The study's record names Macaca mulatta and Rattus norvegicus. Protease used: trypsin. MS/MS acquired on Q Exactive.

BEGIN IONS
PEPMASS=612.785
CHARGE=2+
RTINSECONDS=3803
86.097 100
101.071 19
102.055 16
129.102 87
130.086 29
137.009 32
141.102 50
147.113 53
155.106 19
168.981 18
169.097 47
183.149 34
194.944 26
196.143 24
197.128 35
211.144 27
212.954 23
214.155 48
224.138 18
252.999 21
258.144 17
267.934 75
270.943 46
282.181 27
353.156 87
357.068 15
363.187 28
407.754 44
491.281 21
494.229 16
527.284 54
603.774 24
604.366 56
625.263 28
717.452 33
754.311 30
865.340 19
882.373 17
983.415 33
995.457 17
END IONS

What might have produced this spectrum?
QLTQEMMSEK, very high

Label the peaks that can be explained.
imm(L/I)	86.097
a1	101.071
imm(E)	102.055
y1-H2O	129.102
y1-NH3	130.086
y1	147.113
a2	214.155
b2-H2O	224.138
y2-H2O	258.144
y3	363.187
y4	494.229
prec-H2O++	603.774
y5	625.263
y6	754.311
y7-NH3	865.340
y7	882.373
y8	983.415

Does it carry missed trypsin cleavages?
None.

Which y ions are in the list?
y1, y3, y4, y5, y6, y7 and y8.